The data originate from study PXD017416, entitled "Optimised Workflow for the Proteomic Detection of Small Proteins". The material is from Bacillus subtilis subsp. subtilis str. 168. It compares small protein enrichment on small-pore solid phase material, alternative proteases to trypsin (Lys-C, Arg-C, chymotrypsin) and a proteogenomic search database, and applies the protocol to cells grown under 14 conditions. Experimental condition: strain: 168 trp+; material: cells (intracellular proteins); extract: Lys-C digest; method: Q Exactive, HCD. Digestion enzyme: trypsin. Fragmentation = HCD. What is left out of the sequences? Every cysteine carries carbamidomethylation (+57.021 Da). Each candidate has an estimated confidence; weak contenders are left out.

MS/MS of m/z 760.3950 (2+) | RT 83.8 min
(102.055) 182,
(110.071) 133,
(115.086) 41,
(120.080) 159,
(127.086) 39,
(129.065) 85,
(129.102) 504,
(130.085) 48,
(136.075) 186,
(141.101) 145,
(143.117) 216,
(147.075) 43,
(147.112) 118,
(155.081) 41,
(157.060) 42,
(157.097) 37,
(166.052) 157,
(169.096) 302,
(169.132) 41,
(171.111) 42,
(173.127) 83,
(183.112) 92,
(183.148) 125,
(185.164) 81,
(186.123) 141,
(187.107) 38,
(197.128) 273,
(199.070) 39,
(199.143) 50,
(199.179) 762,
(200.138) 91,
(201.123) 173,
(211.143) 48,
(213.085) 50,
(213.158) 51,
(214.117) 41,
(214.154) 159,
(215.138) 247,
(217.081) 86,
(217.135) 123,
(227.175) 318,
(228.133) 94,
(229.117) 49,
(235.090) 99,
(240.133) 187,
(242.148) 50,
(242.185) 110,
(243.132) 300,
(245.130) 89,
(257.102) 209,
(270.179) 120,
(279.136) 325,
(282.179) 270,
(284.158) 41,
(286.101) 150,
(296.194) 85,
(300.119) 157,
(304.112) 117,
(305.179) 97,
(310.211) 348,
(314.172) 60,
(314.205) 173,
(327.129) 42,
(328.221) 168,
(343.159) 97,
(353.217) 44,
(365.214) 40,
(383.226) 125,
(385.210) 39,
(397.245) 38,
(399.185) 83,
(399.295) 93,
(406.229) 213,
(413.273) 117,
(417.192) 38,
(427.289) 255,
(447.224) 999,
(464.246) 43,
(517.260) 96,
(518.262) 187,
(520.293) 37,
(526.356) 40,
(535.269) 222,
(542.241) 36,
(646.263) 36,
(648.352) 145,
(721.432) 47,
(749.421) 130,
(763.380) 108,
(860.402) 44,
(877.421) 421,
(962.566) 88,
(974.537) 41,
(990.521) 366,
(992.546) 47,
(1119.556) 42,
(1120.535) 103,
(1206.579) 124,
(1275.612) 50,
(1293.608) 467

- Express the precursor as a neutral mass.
  1518.775 Da, where the mass equals 2 times (m/z − 1.00728).

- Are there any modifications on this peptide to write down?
  No reportable modification.

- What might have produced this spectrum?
  LLSSEINDIETGTK (almost certain, 99%)

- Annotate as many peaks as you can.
  a2+ at 199.179, y1-H2O+ at 129.102, y12+ at 1293.608, y8+ at 877.421, b2+ at 227.175, y5+ at 535.269, y4+ at 406.229, immonium E at 102.055, b3+ at 314.205, int(SSE-H2O) at 286.101, y6+ at 648.352, b4-H2O+ at 383.226, y11+ at 1206.579, y1+ at 147.112, int(SSE) at 304.112, y7+ at 763.380, int(IND) at 343.159, y3+ at 305.179, y5-H2O+ at 517.260, b3-H2O+ at 296.194, y1-NH3+ at 130.085, y8-NH3+ at 860.402, y10+ at 1119.556